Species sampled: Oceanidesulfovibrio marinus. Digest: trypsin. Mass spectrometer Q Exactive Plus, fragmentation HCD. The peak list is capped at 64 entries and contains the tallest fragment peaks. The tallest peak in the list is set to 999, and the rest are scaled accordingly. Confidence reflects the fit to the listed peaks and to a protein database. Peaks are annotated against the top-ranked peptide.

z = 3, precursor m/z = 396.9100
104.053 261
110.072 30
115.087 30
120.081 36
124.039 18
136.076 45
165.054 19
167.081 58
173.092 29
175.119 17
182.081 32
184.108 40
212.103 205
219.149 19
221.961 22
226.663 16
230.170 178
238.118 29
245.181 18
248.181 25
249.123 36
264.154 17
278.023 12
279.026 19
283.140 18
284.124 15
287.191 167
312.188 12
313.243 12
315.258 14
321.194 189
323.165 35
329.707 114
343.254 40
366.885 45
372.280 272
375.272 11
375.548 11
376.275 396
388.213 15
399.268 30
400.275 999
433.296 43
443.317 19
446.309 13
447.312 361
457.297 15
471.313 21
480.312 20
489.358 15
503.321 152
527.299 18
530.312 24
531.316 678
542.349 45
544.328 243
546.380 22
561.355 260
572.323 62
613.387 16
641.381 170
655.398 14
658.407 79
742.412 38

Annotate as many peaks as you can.
376.275 → y(1)+ +K(+229.16)
447.312 → y(2)+ +A
561.355 → y(3)+ +N
658.407 → y(4)+ +P
329.707 → y(4)++
287.191 → b(1)+ +(+229.16)-G
400.275 → b(2)+ +L
531.316 → b(3)+ +M
742.412 → b(5)+ +PN
544.328 → y(3)-NH3+
641.381 → y(4)-NH3+
321.194 → y(4)-NH3++
372.280 → a(2)+
503.321 → a(3)+
184.108 → int PN-CO
212.103 → int PN
283.140 → int PNA
104.053 → imm(M)
230.170 → whole tag

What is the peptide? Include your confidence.
(+229.16)-GLMPNAK(+229.16) (almost certain)

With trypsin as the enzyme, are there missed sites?
Zero.